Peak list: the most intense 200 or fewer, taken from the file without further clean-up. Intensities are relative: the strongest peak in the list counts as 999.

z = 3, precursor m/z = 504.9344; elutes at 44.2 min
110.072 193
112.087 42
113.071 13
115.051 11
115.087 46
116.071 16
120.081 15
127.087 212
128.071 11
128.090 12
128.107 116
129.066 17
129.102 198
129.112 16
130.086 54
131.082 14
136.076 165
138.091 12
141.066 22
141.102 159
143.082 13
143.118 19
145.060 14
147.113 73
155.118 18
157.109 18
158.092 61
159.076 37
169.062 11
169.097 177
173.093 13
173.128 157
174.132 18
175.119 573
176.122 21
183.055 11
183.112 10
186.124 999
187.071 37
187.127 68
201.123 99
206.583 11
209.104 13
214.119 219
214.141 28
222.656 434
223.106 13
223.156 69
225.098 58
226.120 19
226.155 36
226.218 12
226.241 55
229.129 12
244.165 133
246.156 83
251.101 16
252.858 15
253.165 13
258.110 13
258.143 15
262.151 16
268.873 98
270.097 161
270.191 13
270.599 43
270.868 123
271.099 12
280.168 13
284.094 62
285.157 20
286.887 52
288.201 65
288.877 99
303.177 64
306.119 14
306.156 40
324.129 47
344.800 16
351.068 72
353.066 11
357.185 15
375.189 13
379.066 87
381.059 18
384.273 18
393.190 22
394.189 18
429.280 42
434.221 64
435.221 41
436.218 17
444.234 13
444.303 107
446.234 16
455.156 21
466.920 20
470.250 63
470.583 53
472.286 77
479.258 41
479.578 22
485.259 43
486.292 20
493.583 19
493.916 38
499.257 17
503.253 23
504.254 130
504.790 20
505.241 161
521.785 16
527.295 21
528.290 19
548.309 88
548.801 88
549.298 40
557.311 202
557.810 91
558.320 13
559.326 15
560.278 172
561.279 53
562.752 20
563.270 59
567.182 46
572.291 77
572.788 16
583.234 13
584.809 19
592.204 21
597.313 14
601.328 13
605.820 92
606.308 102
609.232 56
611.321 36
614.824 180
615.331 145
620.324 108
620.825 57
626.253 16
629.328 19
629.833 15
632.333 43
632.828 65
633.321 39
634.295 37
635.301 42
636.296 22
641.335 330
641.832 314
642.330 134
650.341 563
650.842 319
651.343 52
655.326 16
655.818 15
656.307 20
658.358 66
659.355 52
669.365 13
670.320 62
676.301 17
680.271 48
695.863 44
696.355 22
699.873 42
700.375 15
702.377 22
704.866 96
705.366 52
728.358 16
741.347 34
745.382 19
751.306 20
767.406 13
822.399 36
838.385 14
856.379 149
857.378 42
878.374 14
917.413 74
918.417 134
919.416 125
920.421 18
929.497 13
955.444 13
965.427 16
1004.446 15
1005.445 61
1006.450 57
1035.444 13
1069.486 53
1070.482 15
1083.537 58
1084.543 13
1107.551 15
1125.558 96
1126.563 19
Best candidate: NVADATRPEDLRR [0.99]
Modifications: none
Molecular formula: C61H105N23O22
Precursor error: +0.6 ppm
Bonds covered: 8 of 12
Source protein: Serine/arginine-rich splicing factor 12 (SRSF12, Q8WXF0)
Protein positions: 16-28
Organism: Homo sapiens
Neutral mass: 1511.781 Da
Peak labels: a2 186.12; y1 175.12; y11^2 650.34; y3^2 222.66; y11-18^2 641.34; y11^2 iso1 650.84; y11-18^2 iso1 641.83; b2 214.12; y9^2 557.31; y10^2 614.82; y10^2 iso1 615.33; y11-18^2 iso2 642.33; y3 444.30; y10-17^2 606.31; y10-18^2 605.82; y9^2 iso1 557.81; y9-17^2 548.80; y9-18^2 548.31; y3^2 iso1 223.16; a2 iso1 187.13; y1-17 158.09; b10 1069.49; y11^2 iso2 651.34; y12^2 699.87; R-17 immonium 112.09; y9-17^2 iso1 549.30; internal-AD-28 159.08; internal-AD 187.07; y3-17^2 214.14; y1 iso1 176.12; y12^3 466.92; b3 285.16; y1-18 157.11; precursor-17^3 499.26; R immonium 129.11; y8^2 521.79; b10 iso1 1070.48; y12^2 iso1 700.38; y4 559.33; internal-ADA 258.11; internal-LR 270.19; y4^2 280.17; internal-AT 173.09

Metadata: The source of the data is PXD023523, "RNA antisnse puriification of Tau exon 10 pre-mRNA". The sample comes from Homo sapiens. Protein cleavage by trypsin. Precursors were fragmented using HCD; instrument: Q Exactive HF.